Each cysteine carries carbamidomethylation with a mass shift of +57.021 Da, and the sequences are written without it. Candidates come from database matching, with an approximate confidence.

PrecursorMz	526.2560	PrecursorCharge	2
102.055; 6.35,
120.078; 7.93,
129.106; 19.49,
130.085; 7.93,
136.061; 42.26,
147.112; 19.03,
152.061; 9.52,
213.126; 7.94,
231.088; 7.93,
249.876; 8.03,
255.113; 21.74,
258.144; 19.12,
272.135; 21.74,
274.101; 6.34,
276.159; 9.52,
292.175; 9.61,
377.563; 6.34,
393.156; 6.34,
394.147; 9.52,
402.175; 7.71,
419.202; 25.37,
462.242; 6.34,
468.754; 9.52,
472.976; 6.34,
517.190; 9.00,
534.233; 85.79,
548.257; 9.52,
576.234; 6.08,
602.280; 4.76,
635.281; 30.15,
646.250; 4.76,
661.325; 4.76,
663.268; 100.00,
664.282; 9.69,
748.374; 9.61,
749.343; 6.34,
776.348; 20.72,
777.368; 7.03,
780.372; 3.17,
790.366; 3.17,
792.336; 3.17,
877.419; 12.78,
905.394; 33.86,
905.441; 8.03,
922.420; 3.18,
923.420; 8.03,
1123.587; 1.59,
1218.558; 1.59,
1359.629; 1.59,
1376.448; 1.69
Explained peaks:
* 102.055 = imm(E)
* 120.078 = imm(F)
* 130.085 = y1-17
* 147.112 = y1
* 255.113 = b2-17
* 258.144 = y2-18
* 272.135 = b2
* 276.159 = y2
* 402.175 = b3-17
* 419.202 = b3
* 517.190 = b4-17
* 534.233 = b4
* 646.250 = b5-17
* 663.268 = b5
* 776.348 = b6
* 780.372 = y6
* 905.394 = b7
Ranking:
1. DRFDEIEK	very high, 99%
Elemental formula: C45H70N12O17
Calculated monoisotopic mass: 1050.4982 Da
Intensity explained: 58%
Backbone bonds with an ion: 6 of 7
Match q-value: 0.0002
Observed mass: 1050.497 Da
Order taken from the database: D1-R2

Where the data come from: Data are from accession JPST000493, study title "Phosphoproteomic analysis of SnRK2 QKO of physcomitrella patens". Digestion was done with trypsin. For these measurements the instrument was TripleTOF 5600.